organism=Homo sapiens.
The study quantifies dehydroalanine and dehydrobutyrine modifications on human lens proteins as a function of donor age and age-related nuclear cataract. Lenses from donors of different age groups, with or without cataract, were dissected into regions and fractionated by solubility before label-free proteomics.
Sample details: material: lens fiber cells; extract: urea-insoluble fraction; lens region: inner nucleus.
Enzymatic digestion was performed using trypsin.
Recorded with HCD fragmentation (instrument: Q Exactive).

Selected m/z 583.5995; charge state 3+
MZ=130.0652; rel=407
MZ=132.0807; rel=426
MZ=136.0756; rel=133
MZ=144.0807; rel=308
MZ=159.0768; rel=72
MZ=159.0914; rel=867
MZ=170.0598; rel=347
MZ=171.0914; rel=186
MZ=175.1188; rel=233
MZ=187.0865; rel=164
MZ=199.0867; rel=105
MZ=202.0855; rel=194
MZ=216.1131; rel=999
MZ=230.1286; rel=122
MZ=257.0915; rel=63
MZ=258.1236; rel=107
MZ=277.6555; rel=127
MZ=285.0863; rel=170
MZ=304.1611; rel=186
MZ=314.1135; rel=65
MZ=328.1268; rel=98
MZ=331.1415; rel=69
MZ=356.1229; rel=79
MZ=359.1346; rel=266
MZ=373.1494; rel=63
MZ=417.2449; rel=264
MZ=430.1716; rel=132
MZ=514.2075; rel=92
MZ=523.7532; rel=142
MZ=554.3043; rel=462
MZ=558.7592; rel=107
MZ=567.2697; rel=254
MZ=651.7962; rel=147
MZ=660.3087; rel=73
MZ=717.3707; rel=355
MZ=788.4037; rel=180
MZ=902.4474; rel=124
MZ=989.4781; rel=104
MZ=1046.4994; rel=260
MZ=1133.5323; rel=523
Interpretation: WD(cam)AWSGSNAYHIER [0.40]; (cam)-WDAWSGSNAYHIER [0.30]
Measured neutral mass: 1747.777 Da
Ions assigned (top candidate):
* 159.0914 = immonium W
* 1133.5323 = y10
* 554.3043 = y4
* 717.3707 = y5
* 359.1346 = b2
* 417.2449 = y3
* 1046.4994 = y9
* 567.2697 = y10²⁺
* 175.1188 = y1
* 304.1611 = y2
* 788.4037 = y6
* 651.7962 = y11-NH3²⁺
* 523.7532 = y9²⁺
* 136.0756 = immonium Y
* 430.1716 = b3
* 277.6555 = y4²⁺
* 902.4474 = y7
* 230.1286 = int(AW-CO)
* 558.7592 = y10-NH3²⁺
* 258.1236 = int(AW)
* 989.4781 = y8
* 660.3087 = y11²⁺
* 331.1415 = a2